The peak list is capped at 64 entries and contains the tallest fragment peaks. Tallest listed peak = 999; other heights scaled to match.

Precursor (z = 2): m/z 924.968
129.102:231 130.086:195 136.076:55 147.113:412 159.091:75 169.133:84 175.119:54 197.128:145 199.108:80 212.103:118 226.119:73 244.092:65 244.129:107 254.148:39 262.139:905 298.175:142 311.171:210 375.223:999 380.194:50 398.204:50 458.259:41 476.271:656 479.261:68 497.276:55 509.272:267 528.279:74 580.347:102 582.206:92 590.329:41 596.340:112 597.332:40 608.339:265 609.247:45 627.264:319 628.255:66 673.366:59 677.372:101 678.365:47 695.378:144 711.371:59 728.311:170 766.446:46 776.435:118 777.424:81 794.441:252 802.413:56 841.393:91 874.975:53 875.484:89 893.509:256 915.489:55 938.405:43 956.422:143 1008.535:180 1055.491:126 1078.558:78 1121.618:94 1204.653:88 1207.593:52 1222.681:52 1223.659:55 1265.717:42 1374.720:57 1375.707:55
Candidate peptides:
#1 VPTPNVSVVDLTC[+47.9847]TLDK (0.65)
#2 PVTPNVSVVDLTC[+47.9847]TLDK (0.25)
Measured neutral mass: 1847.921 Da
Labelled peaks (top candidate):
129.102	y1-H2O
130.086	y1-NH3
147.113	y1
169.133	a2
197.128	b2
199.108	int PT
212.103	int PN
244.129	y2-H2O
262.139	y2
298.175	b3
311.171	int PNV
375.223	y3
398.204	int PNVS
458.259	y4-H2O
476.271	y4
509.272	b5
580.347	a6
590.329	b6-H2O
596.340	int PNVSVV
608.339	b6
627.264	y5
728.311	y6
766.446	a8
776.435	b8-H2O
794.441	b8
841.393	y7
893.509	b9
938.405	y8-H2O
956.422	y8
1008.535	b10
1055.491	y9
1121.618	b11
1204.653	b12-H2O

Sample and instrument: The sample material stems from Ectocarpus siliculosus. The enzyme used for digestion was trypsin. Acquisition details: instrument Q Exactive HF-X, fragmentation HCD.